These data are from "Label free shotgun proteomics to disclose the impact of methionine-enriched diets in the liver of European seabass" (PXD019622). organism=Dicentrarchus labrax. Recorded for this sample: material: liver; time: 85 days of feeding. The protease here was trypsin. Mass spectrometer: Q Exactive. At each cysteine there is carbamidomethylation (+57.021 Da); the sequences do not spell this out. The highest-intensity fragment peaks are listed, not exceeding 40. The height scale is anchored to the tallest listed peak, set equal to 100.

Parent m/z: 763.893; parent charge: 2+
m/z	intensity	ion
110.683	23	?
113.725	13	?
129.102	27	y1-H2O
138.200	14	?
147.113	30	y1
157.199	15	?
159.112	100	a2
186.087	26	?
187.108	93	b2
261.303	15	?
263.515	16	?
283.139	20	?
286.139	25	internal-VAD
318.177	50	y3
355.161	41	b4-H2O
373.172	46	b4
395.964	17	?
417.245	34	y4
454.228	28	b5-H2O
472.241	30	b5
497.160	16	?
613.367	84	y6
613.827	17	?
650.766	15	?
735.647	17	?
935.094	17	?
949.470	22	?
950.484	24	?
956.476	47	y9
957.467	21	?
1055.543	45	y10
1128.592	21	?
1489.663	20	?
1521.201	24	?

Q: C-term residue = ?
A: The residue is lysine (K).

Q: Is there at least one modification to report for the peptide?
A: The answer is no.

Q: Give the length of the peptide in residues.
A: Its length is 15 residues.

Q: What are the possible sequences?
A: SVADVVNNDPVVGNK
Estimated confidence: 99%

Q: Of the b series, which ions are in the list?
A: b2, b4 and b5.